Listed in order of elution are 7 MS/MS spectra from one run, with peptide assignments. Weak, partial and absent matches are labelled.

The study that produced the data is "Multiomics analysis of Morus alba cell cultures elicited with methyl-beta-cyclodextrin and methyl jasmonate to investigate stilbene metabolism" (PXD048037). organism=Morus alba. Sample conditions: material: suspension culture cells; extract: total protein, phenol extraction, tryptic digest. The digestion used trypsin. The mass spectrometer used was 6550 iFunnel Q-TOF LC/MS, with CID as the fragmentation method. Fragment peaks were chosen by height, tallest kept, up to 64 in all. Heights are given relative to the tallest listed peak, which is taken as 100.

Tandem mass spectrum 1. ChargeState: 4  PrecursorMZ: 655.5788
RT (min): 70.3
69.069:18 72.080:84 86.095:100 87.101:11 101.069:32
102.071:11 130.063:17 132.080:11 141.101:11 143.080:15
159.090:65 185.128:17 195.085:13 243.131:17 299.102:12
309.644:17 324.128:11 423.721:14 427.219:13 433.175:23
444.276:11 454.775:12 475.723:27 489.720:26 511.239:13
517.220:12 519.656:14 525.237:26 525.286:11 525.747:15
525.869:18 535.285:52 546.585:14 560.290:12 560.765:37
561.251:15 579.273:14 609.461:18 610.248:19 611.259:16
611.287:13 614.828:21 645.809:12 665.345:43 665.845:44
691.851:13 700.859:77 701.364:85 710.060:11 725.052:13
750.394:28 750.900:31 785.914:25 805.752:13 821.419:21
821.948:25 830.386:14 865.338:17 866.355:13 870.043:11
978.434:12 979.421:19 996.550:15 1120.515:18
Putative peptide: WEGHEPELAAVATGSHIDAIPFSGK [0.90]
PTMs: none; Elemental formula: C118H175N31O37
Fragment ions:
69.069:18 [unassigned] 72.080:84 [Imm-V] 86.095:100 [Imm-L/I] 87.101:11 [unassigned] 101.069:32 [unassigned]
102.071:11 [unassigned] 130.063:17 [unassigned] 132.080:11 [unassigned] 141.101:11 [unassigned] 143.080:15 [int(AA)]
159.090:65 [Imm-W] 185.128:17 [int(LA)] 195.085:13 [int(GH)] 243.131:17 [unassigned] 299.102:12 [unassigned]
309.644:17 [unassigned] 324.128:11 [int(EGH)] 423.721:14 [unassigned] 427.219:13 [unassigned] 433.175:23 [b7²⁺]
444.276:11 [unassigned] 454.775:12 [unassigned] 475.723:27 [unassigned] 489.720:26 [b8²⁺] 511.239:13 [unassigned]
517.220:12 [unassigned] 519.656:14 [unassigned] 525.237:26 [b9²⁺] 525.286:11 [unassigned] 525.747:15 [unassigned]
525.869:18 [unassigned] 535.285:52 [y5] 546.585:14 [unassigned] 560.290:12 [unassigned] 560.765:37 [b10²⁺]
561.251:15 [unassigned] 579.273:14 [unassigned] 609.461:18 [unassigned] 610.248:19 [unassigned] 611.259:16 [unassigned]
611.287:13 [unassigned] 614.828:21 [y12²⁺] 645.809:12 [b12²⁺] 665.345:43 [y13²⁺] 665.845:44 [y13²⁺+i]
691.851:13 [y14-H2O²⁺] 700.859:77 [y14²⁺] 701.364:85 [y14²⁺+i] 710.060:11 [unassigned] 725.052:13 [unassigned]
750.394:28 [y15²⁺] 750.900:31 [y15²⁺+i] 785.914:25 [y16²⁺] 805.752:13 [unassigned] 821.419:21 [y17²⁺]
821.948:25 [unassigned] 830.386:14 [unassigned] 865.338:17 [b7] 866.355:13 [unassigned] 870.043:11 [unassigned]
978.434:12 [b8] 979.421:19 [unassigned] 996.550:15 [unassigned] 1120.515:18 [b10]

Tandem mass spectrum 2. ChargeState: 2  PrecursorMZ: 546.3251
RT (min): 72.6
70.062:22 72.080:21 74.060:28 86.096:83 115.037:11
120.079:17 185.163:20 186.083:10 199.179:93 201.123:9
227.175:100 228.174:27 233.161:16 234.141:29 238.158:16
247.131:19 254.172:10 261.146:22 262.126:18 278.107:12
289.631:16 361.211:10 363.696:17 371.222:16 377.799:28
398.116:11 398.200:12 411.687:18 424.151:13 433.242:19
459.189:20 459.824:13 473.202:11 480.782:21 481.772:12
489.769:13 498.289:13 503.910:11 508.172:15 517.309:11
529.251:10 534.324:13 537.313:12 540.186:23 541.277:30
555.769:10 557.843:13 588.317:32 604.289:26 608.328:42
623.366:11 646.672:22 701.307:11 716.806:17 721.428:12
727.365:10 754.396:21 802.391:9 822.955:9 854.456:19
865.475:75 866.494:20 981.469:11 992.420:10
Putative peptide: LLGSLGGIFSK [0.85]
PTMs: none; Elemental formula: C51H86N12O14
Fragment ions:
70.062:22 [unassigned] 72.080:21 [unassigned] 74.060:28 [unassigned] 86.096:83 [Imm-L/I] 115.037:11 [unassigned]
120.079:17 [Imm-F] 185.163:20 [unassigned] 186.083:10 [unassigned] 199.179:93 [a2] 201.123:9 [unassigned]
227.175:100 [b2] 228.174:27 [unassigned] 233.161:16 [unassigned] 234.141:29 [y2] 238.158:16 [unassigned]
247.131:19 [unassigned] 254.172:10 [unassigned] 261.146:22 [unassigned] 262.126:18 [unassigned] 278.107:12 [unassigned]
289.631:16 [unassigned] 361.211:10 [y7²⁺] 363.696:17 [unassigned] 371.222:16 [b4] 377.799:28 [unassigned]
398.116:11 [unassigned] 398.200:12 [unassigned] 411.687:18 [unassigned] 424.151:13 [unassigned] 433.242:19 [y9²⁺]
459.189:20 [unassigned] 459.824:13 [unassigned] 473.202:11 [unassigned] 480.782:21 [y10-H2O²⁺] 481.772:12 [unassigned]
489.769:13 [unassigned] 498.289:13 [unassigned] 503.910:11 [unassigned] 508.172:15 [unassigned] 517.309:11 [unassigned]
529.251:10 [unassigned] 534.324:13 [unassigned] 537.313:12 [p-H2O²⁺] 540.186:23 [unassigned] 541.277:30 [unassigned]
555.769:10 [unassigned] 557.843:13 [unassigned] 588.317:32 [unassigned] 604.289:26 [unassigned] 608.328:42 [unassigned]
623.366:11 [unassigned] 646.672:22 [unassigned] 701.307:11 [unassigned] 716.806:17 [unassigned] 721.428:12 [y7]
727.365:10 [unassigned] 754.396:21 [unassigned] 802.391:9 [unassigned] 822.955:9 [unassigned] 854.456:19 [unassigned]
865.475:75 [y9] 866.494:20 [unassigned] 981.469:11 [unassigned] 992.420:10 [unassigned]

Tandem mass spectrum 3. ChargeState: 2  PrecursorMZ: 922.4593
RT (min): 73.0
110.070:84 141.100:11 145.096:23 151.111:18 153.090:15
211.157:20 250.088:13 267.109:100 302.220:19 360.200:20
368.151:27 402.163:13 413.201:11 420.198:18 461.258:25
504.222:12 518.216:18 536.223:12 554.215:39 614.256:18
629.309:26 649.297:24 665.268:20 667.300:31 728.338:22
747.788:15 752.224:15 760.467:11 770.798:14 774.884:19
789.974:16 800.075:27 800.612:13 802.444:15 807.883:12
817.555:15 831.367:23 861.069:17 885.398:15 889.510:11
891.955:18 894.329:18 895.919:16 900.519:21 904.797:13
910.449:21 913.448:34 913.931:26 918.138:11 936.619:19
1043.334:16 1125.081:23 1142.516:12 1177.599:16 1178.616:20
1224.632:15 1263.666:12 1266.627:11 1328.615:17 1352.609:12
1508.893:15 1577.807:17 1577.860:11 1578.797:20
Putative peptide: HETADINTFLWGVANR [0.90]
PTMs: none; Elemental formula: C82H122N24O25
Fragment ions:
110.070:84 [Imm-H] 141.100:11 [unassigned] 145.096:23 [unassigned] 151.111:18 [unassigned] 153.090:15 [unassigned]
211.157:20 [unassigned] 250.088:13 [unassigned] 267.109:100 [b2] 302.220:19 [unassigned] 360.200:20 [y3]
368.151:27 [b3] 402.163:13 [unassigned] 413.201:11 [unassigned] 420.198:18 [unassigned] 461.258:25 [unassigned]
504.222:12 [unassigned] 518.216:18 [unassigned] 536.223:12 [unassigned] 554.215:39 [b5] 614.256:18 [unassigned]
629.309:26 [unassigned] 649.297:24 [b6-H2O] 665.268:20 [unassigned] 667.300:31 [b6] 728.338:22 [unassigned]
747.788:15 [unassigned] 752.224:15 [unassigned] 760.467:11 [unassigned] 770.798:14 [unassigned] 774.884:19 [unassigned]
789.974:16 [unassigned] 800.075:27 [unassigned] 800.612:13 [unassigned] 802.444:15 [unassigned] 807.883:12 [unassigned]
817.555:15 [unassigned] 831.367:23 [unassigned] 861.069:17 [unassigned] 885.398:15 [unassigned] 889.510:11 [unassigned]
891.955:18 [unassigned] 894.329:18 [unassigned] 895.919:16 [unassigned] 900.519:21 [unassigned] 904.797:13 [unassigned]
910.449:21 [unassigned] 913.448:34 [p-H2O²⁺] 913.931:26 [p-NH3²⁺] 918.138:11 [unassigned] 936.619:19 [unassigned]
1043.334:16 [unassigned] 1125.081:23 [unassigned] 1142.516:12 [b10] 1177.599:16 [y10] 1178.616:20 [unassigned]
1224.632:15 [unassigned] 1263.666:12 [unassigned] 1266.627:11 [unassigned] 1328.615:17 [b11] 1352.609:12 [unassigned]
1508.893:15 [unassigned] 1577.807:17 [y14] 1577.860:11 [unassigned] 1578.797:20 [y14+i]

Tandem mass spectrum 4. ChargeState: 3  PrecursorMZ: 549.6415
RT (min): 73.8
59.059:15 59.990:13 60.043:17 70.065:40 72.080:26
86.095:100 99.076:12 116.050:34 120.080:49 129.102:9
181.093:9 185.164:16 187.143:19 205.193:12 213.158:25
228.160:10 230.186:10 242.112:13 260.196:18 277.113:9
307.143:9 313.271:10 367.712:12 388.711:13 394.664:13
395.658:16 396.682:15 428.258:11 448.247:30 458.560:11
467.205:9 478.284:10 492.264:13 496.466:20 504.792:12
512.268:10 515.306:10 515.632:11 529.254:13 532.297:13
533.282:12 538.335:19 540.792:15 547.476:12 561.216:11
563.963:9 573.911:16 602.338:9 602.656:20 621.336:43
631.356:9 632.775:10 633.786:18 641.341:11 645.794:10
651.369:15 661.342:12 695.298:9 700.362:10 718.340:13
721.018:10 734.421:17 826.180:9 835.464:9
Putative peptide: LVNTPSTVTIFEAVR [0.90]
PTMs: none; Elemental formula: C74H123N19O23
Fragment ions:
59.059:15 [unassigned] 59.990:13 [unassigned] 60.043:17 [unassigned] 70.065:40 [Imm-P] 72.080:26 [Imm-V]
86.095:100 [Imm-L/I] 99.076:12 [unassigned] 116.050:34 [unassigned] 120.080:49 [Imm-F] 129.102:9 [unassigned]
181.093:9 [unassigned] 185.164:16 [a2] 187.143:19 [unassigned] 205.193:12 [unassigned] 213.158:25 [b2]
228.160:10 [unassigned] 230.186:10 [unassigned] 242.112:13 [unassigned] 260.196:18 [unassigned] 277.113:9 [unassigned]
307.143:9 [unassigned] 313.271:10 [unassigned] 367.712:12 [y6²⁺] 388.711:13 [unassigned] 394.664:13 [unassigned]
395.658:16 [unassigned] 396.682:15 [unassigned] 428.258:11 [b4] 448.247:30 [unassigned] 458.560:11 [unassigned]
467.205:9 [unassigned] 478.284:10 [unassigned] 492.264:13 [unassigned] 496.466:20 [unassigned] 504.792:12 [unassigned]
512.268:10 [unassigned] 515.306:10 [unassigned] 515.632:11 [unassigned] 529.254:13 [unassigned] 532.297:13 [unassigned]
533.282:12 [unassigned] 538.335:19 [unassigned] 540.792:15 [unassigned] 547.476:12 [unassigned] 561.216:11 [unassigned]
563.963:9 [unassigned] 573.911:16 [unassigned] 602.338:9 [unassigned] 602.656:20 [unassigned] 621.336:43 [y5]
631.356:9 [unassigned] 632.775:10 [unassigned] 633.786:18 [unassigned] 641.341:11 [unassigned] 645.794:10 [unassigned]
651.369:15 [unassigned] 661.342:12 [unassigned] 695.298:9 [unassigned] 700.362:10 [unassigned] 718.340:13 [unassigned]
721.018:10 [unassigned] 734.421:17 [y6] 826.180:9 [unassigned] 835.464:9 [y7]

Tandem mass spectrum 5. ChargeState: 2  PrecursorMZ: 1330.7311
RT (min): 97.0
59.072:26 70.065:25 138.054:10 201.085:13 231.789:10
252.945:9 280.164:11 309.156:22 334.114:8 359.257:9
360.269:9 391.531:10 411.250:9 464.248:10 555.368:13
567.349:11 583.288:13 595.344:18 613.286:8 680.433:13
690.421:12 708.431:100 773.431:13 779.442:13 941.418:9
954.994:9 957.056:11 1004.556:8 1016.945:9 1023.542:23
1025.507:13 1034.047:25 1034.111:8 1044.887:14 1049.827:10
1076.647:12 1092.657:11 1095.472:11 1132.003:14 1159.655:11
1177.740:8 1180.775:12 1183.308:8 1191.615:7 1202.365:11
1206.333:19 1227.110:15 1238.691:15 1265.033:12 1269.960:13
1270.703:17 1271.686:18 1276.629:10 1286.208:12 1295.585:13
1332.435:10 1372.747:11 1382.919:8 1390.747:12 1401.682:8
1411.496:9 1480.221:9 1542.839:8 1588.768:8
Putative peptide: SPSPLLLPAQDAVTPLSEADAIDLVK [0.60]
Fragment ions:
59.072:26 [unassigned] 70.065:25 [Imm-P] 138.054:10 [unassigned] 201.085:13 [unassigned] 231.789:10 [unassigned]
252.945:9 [unassigned] 280.164:11 [unassigned] 309.156:22 [unassigned] 334.114:8 [unassigned] 359.257:9 [unassigned]
360.269:9 [unassigned] 391.531:10 [unassigned] 411.250:9 [unassigned] 464.248:10 [b5-H2O] 555.368:13 [unassigned]
567.349:11 [a6] 583.288:13 [unassigned] 595.344:18 [b6] 613.286:8 [int(PLSEAD)] 680.433:13 [a7]
690.421:12 [b7-H2O] 708.431:100 [b7] 773.431:13 [y7] 779.442:13 [unassigned] 941.418:9 [unassigned]
954.994:9 [unassigned] 957.056:11 [unassigned] 1004.556:8 [unassigned] 1016.945:9 [unassigned] 1023.542:23 [unassigned]
1025.507:13 [unassigned] 1034.047:25 [unassigned] 1034.111:8 [unassigned] 1044.887:14 [unassigned] 1049.827:10 [unassigned]
1076.647:12 [unassigned] 1092.657:11 [unassigned] 1095.472:11 [unassigned] 1132.003:14 [unassigned] 1159.655:11 [unassigned]
1177.740:8 [unassigned] 1180.775:12 [unassigned] 1183.308:8 [unassigned] 1191.615:7 [unassigned] 1202.365:11 [unassigned]
1206.333:19 [unassigned] 1227.110:15 [unassigned] 1238.691:15 [y24²⁺] 1265.033:12 [unassigned] 1269.960:13 [unassigned]
1270.703:17 [y12] 1271.686:18 [b13-H2O] 1276.629:10 [unassigned] 1286.208:12 [unassigned] 1295.585:13 [unassigned]
1332.435:10 [unassigned] 1372.747:11 [b14-H2O] 1382.919:8 [unassigned] 1390.747:12 [b14] 1401.682:8 [unassigned]
1411.496:9 [unassigned] 1480.221:9 [unassigned] 1542.839:8 [unassigned] 1588.768:8 [unassigned]

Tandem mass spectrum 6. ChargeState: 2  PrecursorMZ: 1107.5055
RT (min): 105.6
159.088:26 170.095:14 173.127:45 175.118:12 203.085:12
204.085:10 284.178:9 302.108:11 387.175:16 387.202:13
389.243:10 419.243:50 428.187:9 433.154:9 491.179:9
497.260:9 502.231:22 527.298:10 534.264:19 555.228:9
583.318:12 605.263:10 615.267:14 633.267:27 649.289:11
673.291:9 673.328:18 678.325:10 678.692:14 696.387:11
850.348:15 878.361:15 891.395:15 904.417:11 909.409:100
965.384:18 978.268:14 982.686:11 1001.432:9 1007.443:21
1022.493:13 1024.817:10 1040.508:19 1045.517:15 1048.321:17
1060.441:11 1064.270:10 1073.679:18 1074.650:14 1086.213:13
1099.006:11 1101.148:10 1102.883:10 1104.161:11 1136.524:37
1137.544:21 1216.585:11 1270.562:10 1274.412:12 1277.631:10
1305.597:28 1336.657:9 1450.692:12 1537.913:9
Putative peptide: SLWDMMNSINLPYDDPFR [0.99]
PTMs: none; Elemental formula: C99H144N24O30S2
Fragment ions:
159.088:26 [unassigned] 170.095:14 [unassigned] 173.127:45 [a2] 175.118:12 [y1] 203.085:12 [unassigned]
204.085:10 [unassigned] 284.178:9 [unassigned] 302.108:11 [unassigned] 387.175:16 [unassigned] 387.202:13 [b3]
389.243:10 [unassigned] 419.243:50 [y3] 428.187:9 [unassigned] 433.154:9 [int(WDM)] 491.179:9 [int(PYDD)]
497.260:9 [unassigned] 502.231:22 [b4] 527.298:10 [unassigned] 534.264:19 [y4] 555.228:9 [unassigned]
583.318:12 [unassigned] 605.263:10 [unassigned] 615.267:14 [b5-H2O] 633.267:27 [b5] 649.289:11 [y5]
673.291:9 [unassigned] 673.328:18 [unassigned] 678.325:10 [unassigned] 678.692:14 [unassigned] 696.387:11 [unassigned]
850.348:15 [unassigned] 878.361:15 [b7] 891.395:15 [y7-H2O] 904.417:11 [unassigned] 909.409:100 [y7]
965.384:18 [b8] 978.268:14 [unassigned] 982.686:11 [unassigned] 1001.432:9 [unassigned] 1007.443:21 [y16²⁺]
1022.493:13 [y8] 1024.817:10 [unassigned] 1040.508:19 [unassigned] 1045.517:15 [unassigned] 1048.321:17 [unassigned]
1060.441:11 [b9-H2O] 1064.270:10 [unassigned] 1073.679:18 [unassigned] 1074.650:14 [unassigned] 1086.213:13 [unassigned]
1099.006:11 [p-NH3²⁺] 1101.148:10 [unassigned] 1102.883:10 [unassigned] 1104.161:11 [unassigned] 1136.524:37 [y9]
1137.544:21 [unassigned] 1216.585:11 [unassigned] 1270.562:10 [unassigned] 1274.412:12 [unassigned] 1277.631:10 [unassigned]
1305.597:28 [b11] 1336.657:9 [y11] 1450.692:12 [y12] 1537.913:9 [unassigned]

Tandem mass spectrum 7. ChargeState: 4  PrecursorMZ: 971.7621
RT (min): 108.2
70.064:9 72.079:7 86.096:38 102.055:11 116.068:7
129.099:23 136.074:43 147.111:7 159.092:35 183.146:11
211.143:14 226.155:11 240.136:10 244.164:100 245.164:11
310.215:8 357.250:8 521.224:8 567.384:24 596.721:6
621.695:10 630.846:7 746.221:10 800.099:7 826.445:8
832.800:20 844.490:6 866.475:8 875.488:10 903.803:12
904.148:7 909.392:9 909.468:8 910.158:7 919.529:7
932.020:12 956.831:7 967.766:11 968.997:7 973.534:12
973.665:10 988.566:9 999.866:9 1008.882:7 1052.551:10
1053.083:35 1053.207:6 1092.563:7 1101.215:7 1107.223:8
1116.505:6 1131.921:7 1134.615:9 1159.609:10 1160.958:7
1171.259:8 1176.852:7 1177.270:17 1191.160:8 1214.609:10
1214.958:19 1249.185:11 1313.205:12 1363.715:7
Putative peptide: VPVLVHHNKPLAESQVILEYIDETWENYPILPK [0.90]
PTMs: none; Elemental formula: C182H279N43O51
Fragment ions:
70.064:9 [Imm-P] 72.079:7 [Imm-V] 86.096:38 [Imm-L/I] 102.055:11 [Imm-E] 116.068:7 [unassigned]
129.099:23 [unassigned] 136.074:43 [Imm-Y] 147.111:7 [y1] 159.092:35 [Imm-W] 183.146:11 [unassigned]
211.143:14 [unassigned] 226.155:11 [y2-H2O] 240.136:10 [unassigned] 244.164:100 [y2] 245.164:11 [unassigned]
310.215:8 [unassigned] 357.250:8 [y3] 521.224:8 [int(EYID)] 567.384:24 [y5] 596.721:6 [unassigned]
621.695:10 [unassigned] 630.846:7 [unassigned] 746.221:10 [unassigned] 800.099:7 [unassigned] 826.445:8 [unassigned]
832.800:20 [unassigned] 844.490:6 [y7] 866.475:8 [b16-NH3²⁺] 875.488:10 [unassigned] 903.803:12 [unassigned]
904.148:7 [unassigned] 909.392:9 [unassigned] 909.468:8 [unassigned] 910.158:7 [unassigned] 919.529:7 [unassigned]
932.020:12 [unassigned] 956.831:7 [unassigned] 967.766:11 [unassigned] 968.997:7 [unassigned] 973.534:12 [y8]
973.665:10 [unassigned] 988.566:9 [unassigned] 999.866:9 [unassigned] 1008.882:7 [unassigned] 1052.551:10 [unassigned]
1053.083:35 [unassigned] 1053.207:6 [unassigned] 1092.563:7 [unassigned] 1101.215:7 [unassigned] 1107.223:8 [unassigned]
1116.505:6 [unassigned] 1131.921:7 [unassigned] 1134.615:9 [unassigned] 1159.609:10 [y9] 1160.958:7 [unassigned]
1171.259:8 [unassigned] 1176.852:7 [unassigned] 1177.270:17 [unassigned] 1191.160:8 [unassigned] 1214.609:10 [unassigned]
1214.958:19 [unassigned] 1249.185:11 [unassigned] 1313.205:12 [unassigned] 1363.715:7 [unassigned]